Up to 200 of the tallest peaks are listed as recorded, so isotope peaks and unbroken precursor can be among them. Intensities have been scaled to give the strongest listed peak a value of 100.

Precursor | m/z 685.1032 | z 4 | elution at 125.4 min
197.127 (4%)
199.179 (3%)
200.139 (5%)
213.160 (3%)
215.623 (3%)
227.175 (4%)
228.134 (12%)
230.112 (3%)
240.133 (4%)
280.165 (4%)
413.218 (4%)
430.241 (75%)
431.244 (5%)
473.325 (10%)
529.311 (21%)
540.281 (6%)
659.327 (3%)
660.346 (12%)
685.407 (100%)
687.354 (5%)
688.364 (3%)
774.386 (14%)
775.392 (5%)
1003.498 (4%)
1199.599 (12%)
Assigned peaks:
* 197.127 = PV internal
* 200.139 = NI-CO internal
* 215.623 = y4++
* 228.134 = NI internal
* 230.112 = TQ internal
* 240.133 = b2-H2O+
* 413.218 = y4-NH3+
* 430.241 = y4+
* 431.244 = y4+ 13C
* 529.311 = y5+
* 660.346 = y6+
* 774.386 = y7+
* 775.392 = y7+ 13C
* 1003.498 = y9+
* 1199.599 = y11+
Match: EKLFSSTYQNINIPVTQNMVPSAR (90%)
PTMs: none | Theoretical neutral mass: 2736.3905 Da | Error: -2.5 ppm | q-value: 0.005 | Stretches of unproven order: E1-I13, P14-V15, T16-Q17, P21-R24

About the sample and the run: The proteins had been digested by trypsin. Analysis was carried out on Q Exactive Plus.